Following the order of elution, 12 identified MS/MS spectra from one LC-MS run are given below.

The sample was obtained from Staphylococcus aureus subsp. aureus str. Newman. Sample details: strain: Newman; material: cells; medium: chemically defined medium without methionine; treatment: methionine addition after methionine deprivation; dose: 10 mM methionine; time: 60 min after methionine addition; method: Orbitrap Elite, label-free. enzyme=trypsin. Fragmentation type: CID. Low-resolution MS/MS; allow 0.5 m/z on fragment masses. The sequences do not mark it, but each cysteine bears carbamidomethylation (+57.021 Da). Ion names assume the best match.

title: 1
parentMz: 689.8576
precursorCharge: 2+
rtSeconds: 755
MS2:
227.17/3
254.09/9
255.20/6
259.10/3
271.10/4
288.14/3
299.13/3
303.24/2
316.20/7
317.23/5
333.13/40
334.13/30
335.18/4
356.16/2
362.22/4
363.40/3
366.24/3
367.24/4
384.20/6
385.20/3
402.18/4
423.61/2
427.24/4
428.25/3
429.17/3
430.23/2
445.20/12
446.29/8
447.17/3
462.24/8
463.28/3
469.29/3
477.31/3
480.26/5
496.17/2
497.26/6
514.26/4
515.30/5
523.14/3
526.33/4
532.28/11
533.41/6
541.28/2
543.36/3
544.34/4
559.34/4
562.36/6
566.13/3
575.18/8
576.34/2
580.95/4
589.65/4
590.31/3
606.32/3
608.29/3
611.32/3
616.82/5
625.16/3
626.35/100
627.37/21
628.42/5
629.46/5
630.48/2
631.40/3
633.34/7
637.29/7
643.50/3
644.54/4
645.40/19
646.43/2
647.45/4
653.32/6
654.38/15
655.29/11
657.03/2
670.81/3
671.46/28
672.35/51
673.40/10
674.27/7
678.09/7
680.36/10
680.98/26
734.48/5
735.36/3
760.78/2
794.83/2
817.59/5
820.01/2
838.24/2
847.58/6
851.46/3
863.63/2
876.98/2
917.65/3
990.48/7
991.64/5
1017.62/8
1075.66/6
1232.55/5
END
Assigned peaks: 362.22 is y3 | 477.31 is y4 | 606.32 is y5 | 734.48 is y6 | 847.58 is y7 | 316.20 is b3 | 532.28 is b5 | 645.40 is b6 | 1017.62 is b9 | 1232.55 is b11 | 514.26 is b5-H2O | 288.14 is a3 | 680.98 is precursor-H2O^2+ | 646.43 is b6 isotope | 735.36 is y6 isotope
Leading candidate: ISDSEIKEDSKK [almost certain, 99%]
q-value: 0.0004; Precursor neutral mass: 1377.701 Da

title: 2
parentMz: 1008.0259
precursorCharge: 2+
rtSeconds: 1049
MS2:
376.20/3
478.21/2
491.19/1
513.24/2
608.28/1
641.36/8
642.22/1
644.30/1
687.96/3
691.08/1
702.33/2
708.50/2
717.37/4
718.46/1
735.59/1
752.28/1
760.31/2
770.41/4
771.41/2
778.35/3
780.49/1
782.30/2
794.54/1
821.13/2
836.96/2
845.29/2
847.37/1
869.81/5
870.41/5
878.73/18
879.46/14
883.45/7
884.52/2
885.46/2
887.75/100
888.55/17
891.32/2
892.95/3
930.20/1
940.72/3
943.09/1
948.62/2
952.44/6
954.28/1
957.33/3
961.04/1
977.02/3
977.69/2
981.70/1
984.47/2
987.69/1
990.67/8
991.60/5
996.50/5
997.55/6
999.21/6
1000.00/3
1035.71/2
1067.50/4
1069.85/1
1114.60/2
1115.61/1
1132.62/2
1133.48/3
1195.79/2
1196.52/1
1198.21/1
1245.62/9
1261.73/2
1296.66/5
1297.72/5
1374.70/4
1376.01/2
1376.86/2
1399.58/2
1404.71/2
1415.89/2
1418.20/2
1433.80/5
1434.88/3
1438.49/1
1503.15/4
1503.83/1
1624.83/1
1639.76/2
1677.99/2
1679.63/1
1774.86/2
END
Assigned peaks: 376.20 is y4 | 641.36 is y6 | 770.41 is y7 | 883.45 is y8 | 996.50 is y9 | 1067.50 is y10 | 1296.66 is y12 | 1433.80 is y13 | 717.37 is y13^2+ | 887.75 is y16^2+ | 948.62 is b8 | 1132.62 is b10 | 1245.62 is b11 | 1374.70 is b12 | 687.96 is b12^2+ | 878.73 is y16-H2O^2+ | 999.21 is precursor-H2O^2+ | 642.22 is y6 isotope | 771.41 is y7 isotope | 884.52 is y8 isotope | 1297.72 is y12 isotope | 1434.88 is y13 isotope
Leading candidate: IKPNEHTQAIIEQHGGSR [almost certain, 99%]
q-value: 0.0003; Precursor neutral mass: 2014.037 Da

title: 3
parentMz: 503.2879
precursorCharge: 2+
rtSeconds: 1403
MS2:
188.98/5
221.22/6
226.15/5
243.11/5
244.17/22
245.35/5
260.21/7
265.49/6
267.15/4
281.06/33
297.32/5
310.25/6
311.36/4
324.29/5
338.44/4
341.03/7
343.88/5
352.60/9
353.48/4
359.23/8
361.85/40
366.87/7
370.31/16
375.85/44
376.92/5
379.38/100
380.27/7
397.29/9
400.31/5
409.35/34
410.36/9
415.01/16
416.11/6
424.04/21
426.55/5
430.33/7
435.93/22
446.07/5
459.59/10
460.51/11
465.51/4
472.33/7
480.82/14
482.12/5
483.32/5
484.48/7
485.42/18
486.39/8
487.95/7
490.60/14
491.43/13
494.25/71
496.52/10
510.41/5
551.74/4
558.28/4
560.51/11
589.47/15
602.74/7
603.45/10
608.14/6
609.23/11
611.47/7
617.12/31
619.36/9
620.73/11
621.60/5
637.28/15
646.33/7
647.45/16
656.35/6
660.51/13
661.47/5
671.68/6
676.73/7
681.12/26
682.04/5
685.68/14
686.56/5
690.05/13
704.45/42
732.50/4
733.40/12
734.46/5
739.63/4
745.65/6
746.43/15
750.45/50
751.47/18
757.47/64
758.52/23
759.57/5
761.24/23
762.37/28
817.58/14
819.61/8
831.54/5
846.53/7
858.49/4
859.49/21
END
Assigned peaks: 260.21 is y2 | 397.29 is y3 | 510.41 is y4 | 647.45 is y5 | 704.45 is y6 | 817.58 is y7 | 409.35 is y7^2+ | 188.98 is b2 | 359.23 is b4 | 609.23 is b6 | 746.43 is b7 | 859.49 is b8 | 379.38 is y3-H2O | 494.25 is precursor-H2O^2+
Leading candidate: GMIGHLHLK [almost certain, 99%]
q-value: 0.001; Precursor neutral mass: 1004.561 Da

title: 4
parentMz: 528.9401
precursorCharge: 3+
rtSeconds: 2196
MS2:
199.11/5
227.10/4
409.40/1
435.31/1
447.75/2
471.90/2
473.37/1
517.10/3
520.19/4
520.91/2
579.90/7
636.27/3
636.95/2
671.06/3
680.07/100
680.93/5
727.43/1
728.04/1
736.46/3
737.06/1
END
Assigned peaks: 471.90 is y8^2+ | 579.90 is y10^2+ | 636.27 is y11^2+ | 680.07 is y12^2+ | 736.46 is y13^2+ | 227.10 is b2 | 671.06 is y12-H2O^2+ | 199.11 is a2
Leading candidate: IISISETPNHNTMK [highly likely, 90%]
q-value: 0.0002; Precursor neutral mass: 1583.798 Da

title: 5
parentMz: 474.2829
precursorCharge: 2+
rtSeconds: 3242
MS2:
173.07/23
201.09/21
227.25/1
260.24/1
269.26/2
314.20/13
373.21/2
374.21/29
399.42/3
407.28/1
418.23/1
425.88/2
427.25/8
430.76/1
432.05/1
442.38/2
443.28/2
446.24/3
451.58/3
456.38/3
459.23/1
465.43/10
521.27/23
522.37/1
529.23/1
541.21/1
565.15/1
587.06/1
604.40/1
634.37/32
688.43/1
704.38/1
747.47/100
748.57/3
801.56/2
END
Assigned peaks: 521.27 is y4 | 634.37 is y5 | 747.47 is y6 | 374.21 is y6^2+ | 201.09 is b2 | 314.20 is b3 | 427.25 is b4 | 173.07 is a2 | 399.42 is a4 | 465.43 is precursor-H2O^2+ | 522.37 is y4 isotope | 748.57 is y6 isotope
Leading candidate: SILINM[+15.9949]IK [almost certain, 99%]
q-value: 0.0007; Precursor neutral mass: 946.551 Da

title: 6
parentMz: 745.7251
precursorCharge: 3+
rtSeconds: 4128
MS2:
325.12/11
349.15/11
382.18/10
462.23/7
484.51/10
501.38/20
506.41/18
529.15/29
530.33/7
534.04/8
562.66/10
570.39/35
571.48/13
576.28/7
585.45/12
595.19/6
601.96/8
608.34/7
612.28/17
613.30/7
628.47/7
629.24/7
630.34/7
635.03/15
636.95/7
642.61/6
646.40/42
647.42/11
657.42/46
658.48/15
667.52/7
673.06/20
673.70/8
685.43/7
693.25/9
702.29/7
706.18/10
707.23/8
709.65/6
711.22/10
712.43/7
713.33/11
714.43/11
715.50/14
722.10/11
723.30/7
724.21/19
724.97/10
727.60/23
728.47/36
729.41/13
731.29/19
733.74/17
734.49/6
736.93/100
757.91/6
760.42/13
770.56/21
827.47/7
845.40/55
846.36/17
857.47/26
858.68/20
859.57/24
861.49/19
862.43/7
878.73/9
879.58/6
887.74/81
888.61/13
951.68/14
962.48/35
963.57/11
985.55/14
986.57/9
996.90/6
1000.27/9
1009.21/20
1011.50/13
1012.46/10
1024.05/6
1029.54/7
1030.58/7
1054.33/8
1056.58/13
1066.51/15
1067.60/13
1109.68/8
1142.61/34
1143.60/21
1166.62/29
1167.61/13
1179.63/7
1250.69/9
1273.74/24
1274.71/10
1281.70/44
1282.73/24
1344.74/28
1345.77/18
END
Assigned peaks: 570.39 is y5 | 657.42 is y6 | 770.56 is y7 | 857.47 is y8 | 985.55 is y9 | 1056.58 is y10 | 529.15 is y10^2+ | 585.45 is y11^2+ | 757.91 is y14^2+ | 887.74 is y17^2+ | 1009.21 is y19^2+ | 462.23 is b4 | 1066.51 is b10 | 1179.63 is b11 | 1250.69 is b12 | 733.74 is b14^2+ | 571.48 is y5 isotope | 658.48 is y6 isotope | 986.57 is y9 isotope
Leading candidate: AFDKGTTTEDIAQSISPGLRK [almost certain, 99%]
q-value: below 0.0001; Precursor neutral mass: 2234.153 Da

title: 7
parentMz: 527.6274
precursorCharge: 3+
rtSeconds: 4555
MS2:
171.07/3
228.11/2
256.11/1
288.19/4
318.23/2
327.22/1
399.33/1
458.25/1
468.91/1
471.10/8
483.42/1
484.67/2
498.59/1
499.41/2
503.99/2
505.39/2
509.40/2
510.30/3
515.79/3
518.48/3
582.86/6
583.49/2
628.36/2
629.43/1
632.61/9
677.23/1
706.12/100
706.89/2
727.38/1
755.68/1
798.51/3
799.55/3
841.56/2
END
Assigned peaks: 582.86 is y10^2+ | 632.61 is y11^2+ | 706.12 is y12^2+ | 471.10 is y12^3+ | 171.07 is b2
Leading candidate: AVFVLDADNKVVYK [highly likely, 90%]
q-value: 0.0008; Precursor neutral mass: 1579.860 Da

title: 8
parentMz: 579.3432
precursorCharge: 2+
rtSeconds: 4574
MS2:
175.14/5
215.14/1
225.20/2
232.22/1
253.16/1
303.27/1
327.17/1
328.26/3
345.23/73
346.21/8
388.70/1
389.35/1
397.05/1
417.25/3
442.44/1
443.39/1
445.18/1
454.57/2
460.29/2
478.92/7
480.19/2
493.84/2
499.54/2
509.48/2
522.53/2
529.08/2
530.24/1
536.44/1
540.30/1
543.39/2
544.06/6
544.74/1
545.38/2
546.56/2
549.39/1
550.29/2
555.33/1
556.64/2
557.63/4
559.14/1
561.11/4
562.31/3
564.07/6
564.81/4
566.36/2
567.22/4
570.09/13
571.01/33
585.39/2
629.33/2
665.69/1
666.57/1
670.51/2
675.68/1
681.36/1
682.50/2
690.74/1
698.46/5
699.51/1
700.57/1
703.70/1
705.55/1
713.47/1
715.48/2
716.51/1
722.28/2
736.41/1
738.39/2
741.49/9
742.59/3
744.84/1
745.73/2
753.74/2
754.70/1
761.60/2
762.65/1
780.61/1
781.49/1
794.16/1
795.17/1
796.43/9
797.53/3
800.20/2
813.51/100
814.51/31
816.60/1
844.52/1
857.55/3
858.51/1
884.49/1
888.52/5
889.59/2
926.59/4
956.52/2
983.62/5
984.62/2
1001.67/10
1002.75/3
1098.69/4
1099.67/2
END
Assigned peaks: 175.14 is y1 | 345.23 is y3 | 460.29 is y4 | 741.49 is y7 | 888.52 is y8 | 1001.67 is y9 | 417.25 is b3 | 698.46 is b6 | 813.51 is b7 | 926.59 is b8 | 328.26 is y3-NH3 | 796.43 is b7-NH3 | 670.51 is a6 | 570.09 is precursor-H2O^2+ | 699.51 is b6 isotope | 742.59 is y7 isotope | 797.53 is b7-NH3 isotope | 814.51 is b7 isotope | 889.59 is y8 isotope | 1002.75 is y9 isotope
Leading candidate: RIFPAIDIGR [almost certain, 99%]
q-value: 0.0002; Precursor neutral mass: 1156.672 Da

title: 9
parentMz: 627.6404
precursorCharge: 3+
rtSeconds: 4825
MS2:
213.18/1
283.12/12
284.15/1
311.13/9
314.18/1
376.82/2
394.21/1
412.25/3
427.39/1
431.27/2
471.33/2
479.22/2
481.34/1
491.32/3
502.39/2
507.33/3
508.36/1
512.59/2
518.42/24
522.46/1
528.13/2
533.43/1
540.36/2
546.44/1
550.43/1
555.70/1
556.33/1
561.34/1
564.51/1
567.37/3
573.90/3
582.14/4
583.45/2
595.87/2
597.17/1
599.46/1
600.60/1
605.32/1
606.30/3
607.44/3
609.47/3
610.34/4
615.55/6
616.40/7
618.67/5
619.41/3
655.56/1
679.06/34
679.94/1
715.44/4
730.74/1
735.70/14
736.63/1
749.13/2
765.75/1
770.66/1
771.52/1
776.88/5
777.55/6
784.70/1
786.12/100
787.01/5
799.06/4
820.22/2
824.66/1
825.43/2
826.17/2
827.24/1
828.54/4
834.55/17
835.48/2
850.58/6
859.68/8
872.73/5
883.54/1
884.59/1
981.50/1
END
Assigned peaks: 376.82 is y6^2+ | 491.32 is y8^2+ | 679.06 is y11^2+ | 735.70 is y12^2+ | 786.12 is y13^2+ | 311.13 is b2 | 412.25 is b3 | 518.42 is y13-H2O^3+ | 507.33 is b4-H2O | 283.12 is a2 | 508.36 is b4-H2O isotope
Leading candidate: YFTIVFENDEGKQYK [almost certain, 99%]
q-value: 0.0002; Precursor neutral mass: 1879.899 Da

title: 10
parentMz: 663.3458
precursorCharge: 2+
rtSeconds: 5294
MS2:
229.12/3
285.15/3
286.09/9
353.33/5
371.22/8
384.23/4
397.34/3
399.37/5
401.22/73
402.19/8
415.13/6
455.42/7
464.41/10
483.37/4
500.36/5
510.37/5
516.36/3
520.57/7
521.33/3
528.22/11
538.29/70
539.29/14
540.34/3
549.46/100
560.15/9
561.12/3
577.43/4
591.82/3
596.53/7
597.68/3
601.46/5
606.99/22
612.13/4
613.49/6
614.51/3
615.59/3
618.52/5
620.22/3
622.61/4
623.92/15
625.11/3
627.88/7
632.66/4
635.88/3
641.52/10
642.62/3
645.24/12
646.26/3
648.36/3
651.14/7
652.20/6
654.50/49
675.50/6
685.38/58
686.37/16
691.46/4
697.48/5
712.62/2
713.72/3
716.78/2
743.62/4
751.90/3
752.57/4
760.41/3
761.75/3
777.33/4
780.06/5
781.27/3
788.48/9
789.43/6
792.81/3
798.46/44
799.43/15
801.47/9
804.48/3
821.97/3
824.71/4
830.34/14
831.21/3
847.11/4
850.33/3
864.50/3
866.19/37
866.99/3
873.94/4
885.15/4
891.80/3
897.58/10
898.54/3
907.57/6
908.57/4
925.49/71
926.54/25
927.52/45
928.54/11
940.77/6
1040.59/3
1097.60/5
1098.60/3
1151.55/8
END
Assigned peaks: 401.22 is y3 | 538.29 is y4 | 685.38 is y5 | 798.46 is y6 | 927.52 is y7 | 464.41 is y7^2+ | 1040.59 is y8 | 1097.60 is y9 | 549.46 is y9^2+ | 606.99 is y10^2+ | 229.12 is b2 | 286.09 is b3 | 399.37 is b4 | 528.22 is b5 | 788.48 is b7 | 925.49 is b8 | 1151.55 is b10 | 384.23 is y3-NH3 | 510.37 is b5-H2O | 907.57 is b8-H2O | 371.22 is a4 | 654.50 is precursor-H2O^2+ | 402.19 is y3 isotope | 539.29 is y4 isotope | 686.37 is y5 isotope | 789.43 is b7 isotope | 799.43 is y6 isotope | 908.57 is b8-H2O isotope | 926.54 is b8 isotope | 928.54 is y7 isotope | 1098.60 is y9 isotope
Leading candidate: LDGLELFHPER [almost certain, 99%]
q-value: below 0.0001; Precursor neutral mass: 1324.677 Da

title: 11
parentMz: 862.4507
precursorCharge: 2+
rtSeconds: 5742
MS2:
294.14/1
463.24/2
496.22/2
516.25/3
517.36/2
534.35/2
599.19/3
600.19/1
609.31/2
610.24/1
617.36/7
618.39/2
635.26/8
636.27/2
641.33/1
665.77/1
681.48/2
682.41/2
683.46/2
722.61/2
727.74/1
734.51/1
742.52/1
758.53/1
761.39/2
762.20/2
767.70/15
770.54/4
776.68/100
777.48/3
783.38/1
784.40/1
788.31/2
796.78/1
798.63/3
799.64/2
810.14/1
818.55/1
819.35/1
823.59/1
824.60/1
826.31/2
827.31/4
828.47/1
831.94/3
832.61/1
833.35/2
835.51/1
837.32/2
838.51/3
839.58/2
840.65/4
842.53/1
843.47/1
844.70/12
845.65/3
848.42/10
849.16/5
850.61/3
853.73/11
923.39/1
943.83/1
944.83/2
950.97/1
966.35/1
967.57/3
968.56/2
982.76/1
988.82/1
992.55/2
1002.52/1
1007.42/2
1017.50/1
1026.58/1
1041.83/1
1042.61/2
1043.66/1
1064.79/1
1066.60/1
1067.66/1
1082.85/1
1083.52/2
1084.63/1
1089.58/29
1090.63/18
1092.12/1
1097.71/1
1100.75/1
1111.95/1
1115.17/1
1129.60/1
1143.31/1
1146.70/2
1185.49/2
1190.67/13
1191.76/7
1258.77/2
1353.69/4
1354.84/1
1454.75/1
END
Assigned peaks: 609.31 is y5 | 722.61 is y6 | 992.55 is y9 | 1089.58 is y10 | 1190.67 is y11 | 1353.69 is y12 | 776.68 is y14^2+ | 534.35 is b5 | 635.26 is b6 | 767.70 is y14-H2O^2+ | 516.25 is b5-H2O | 617.36 is b6-H2O | 853.73 is precursor-H2O^2+ | 618.39 is b6-H2O isotope | 636.27 is b6 isotope | 1090.63 is y10 isotope | 1191.76 is y11 isotope | 1354.84 is y12 isotope
Leading candidate: ATPTYTPGNVILSDFK [almost certain, 99%]
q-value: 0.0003; Precursor neutral mass: 1722.887 Da

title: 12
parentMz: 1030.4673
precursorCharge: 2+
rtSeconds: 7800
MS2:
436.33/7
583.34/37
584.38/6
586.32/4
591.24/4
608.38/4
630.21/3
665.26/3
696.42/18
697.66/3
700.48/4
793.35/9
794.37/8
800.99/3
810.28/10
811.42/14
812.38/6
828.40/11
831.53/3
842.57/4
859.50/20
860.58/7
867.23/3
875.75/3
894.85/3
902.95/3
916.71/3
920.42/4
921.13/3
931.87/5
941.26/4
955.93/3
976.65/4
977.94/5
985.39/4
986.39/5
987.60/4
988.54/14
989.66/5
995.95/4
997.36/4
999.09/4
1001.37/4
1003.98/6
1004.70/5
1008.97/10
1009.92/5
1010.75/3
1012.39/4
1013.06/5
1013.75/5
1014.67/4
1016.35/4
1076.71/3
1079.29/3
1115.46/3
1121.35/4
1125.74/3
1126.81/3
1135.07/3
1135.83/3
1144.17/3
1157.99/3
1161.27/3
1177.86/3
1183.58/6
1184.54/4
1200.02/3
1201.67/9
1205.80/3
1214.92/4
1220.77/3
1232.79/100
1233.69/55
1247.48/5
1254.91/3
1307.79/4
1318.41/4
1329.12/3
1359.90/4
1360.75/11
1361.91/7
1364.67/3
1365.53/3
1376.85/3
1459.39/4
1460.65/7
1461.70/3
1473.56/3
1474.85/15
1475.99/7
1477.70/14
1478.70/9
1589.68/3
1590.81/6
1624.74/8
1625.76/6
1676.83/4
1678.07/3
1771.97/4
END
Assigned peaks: 436.33 is y3 | 583.34 is y4 | 696.42 is y5 | 859.50 is y6 | 988.54 is y7 | 1232.79 is y9 | 1360.75 is y10 | 1474.85 is y11 | 1676.83 is y13 | 586.32 is b5 | 700.48 is b6 | 828.40 is b7 | 1201.67 is b10 | 1364.67 is b11 | 1477.70 is b12 | 1624.74 is b13 | 1771.97 is b14 | 842.57 is y6-NH3 | 810.28 is b7-H2O | 811.42 is b7-NH3 | 1183.58 is b10-H2O | 1460.65 is b12-NH3 | 584.38 is y4 isotope | 812.38 is b7-NH3 isotope | 860.58 is y6 isotope | 989.66 is y7 isotope | 1233.69 is y9 isotope | 1361.91 is y10 isotope | 1365.53 is b11 isotope | 1461.70 is b12-NH3 isotope | 1475.99 is y11 isotope | 1478.70 is b12 isotope | 1625.76 is b13 isotope
Leading candidate: YGYSDNQPFEYIFFNR [almost certain, 99%]
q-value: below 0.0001; Precursor neutral mass: 2058.920 Da